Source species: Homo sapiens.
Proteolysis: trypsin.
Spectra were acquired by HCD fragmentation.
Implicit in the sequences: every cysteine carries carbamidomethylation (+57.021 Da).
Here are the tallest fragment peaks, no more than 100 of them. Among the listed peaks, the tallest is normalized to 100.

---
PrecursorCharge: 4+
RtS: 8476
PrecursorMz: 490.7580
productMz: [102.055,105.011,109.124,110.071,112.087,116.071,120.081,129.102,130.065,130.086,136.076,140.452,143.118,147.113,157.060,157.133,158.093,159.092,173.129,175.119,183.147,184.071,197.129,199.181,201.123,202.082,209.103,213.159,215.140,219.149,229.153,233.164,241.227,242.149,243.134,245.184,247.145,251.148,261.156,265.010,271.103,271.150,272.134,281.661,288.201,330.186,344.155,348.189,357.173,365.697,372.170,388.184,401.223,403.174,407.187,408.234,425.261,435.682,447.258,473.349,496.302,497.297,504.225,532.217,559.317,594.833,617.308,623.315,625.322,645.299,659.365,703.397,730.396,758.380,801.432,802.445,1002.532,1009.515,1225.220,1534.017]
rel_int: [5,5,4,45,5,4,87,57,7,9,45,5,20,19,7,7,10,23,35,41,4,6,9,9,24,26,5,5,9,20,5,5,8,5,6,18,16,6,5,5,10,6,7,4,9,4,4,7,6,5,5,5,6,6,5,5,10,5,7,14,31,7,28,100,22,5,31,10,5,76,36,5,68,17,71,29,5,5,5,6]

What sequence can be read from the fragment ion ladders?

For the precursor at m/z 490.7580 in charge state 4+, the neutral mass is 1959.003 Da.

y series read C-terminus first; origin at water plus a proton (19.018):
y1 175.119: +156.101 = R
y2 288.201: +113.082 = L/I
y3 425.261: +137.060 = H
y4 496.302: +71.041 = A
y5 659.365: +163.063 = Y
y6 730.396: +71.031 = A
y7 801.432: +71.036 = A
Last y ion to whole peptide (MH+): 1158.58 = a gap, not read here

b series, N-terminal residue first, counted from a proton (1.007):
b2 272.134: +271.127 = a gap (could be D + R, in either order)
b3 403.174: +131.040 = M
b4 532.217: +129.043 = E
b5 645.299: +113.082 = L/I
b6 758.380: +113.081 = L/I

From b 758.380, y 801.432 and the neutral mass: 401.21 = a gap, not read here

So far the sequence reads [gap 271.127]MELL[gap 401.21]AAYAHLR, with masses in place of the unread parts. Read L as L or I.

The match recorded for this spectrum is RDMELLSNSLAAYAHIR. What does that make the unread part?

- RD: calculated 271.128, observed 271.127
- SNSL: calculated 401.191, observed 401.21
Whole peptide: calculated 1959.000 Da, measured 1959.003.

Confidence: 99%
Ions assigned: 175.119 -> y1 +R, 288.201 -> y2 +I, 425.261 -> y3 +H, 496.302 -> y4 +A, 659.365 -> y5 +Y, 330.186 -> y5²⁺, 730.396 -> y6 +A, 365.697 -> y6²⁺, 801.432 -> y7 +A, 401.223 -> y7²⁺, 272.134 -> b2 +RD, 403.174 -> b3 +M, 532.217 -> b4 +E, 645.299 -> b5 +L, 758.380 -> b6 +L, 158.093 -> y1-NH3, 408.234 -> y3-NH3, 504.225 -> a4, 617.308 -> a5, 173.129 -> LS-CO internal, 184.071 -> SN-H2O internal, 201.123 -> LS internal, 202.082 -> SN internal, 209.103 -> AH internal, 215.140 -> EL-CO internal, 243.134 -> EL internal, 251.148 -> HI internal, 102.055 -> imm. E, 110.071 -> imm. H, 112.087 -> imm. R-NH3, 136.076 -> imm. Y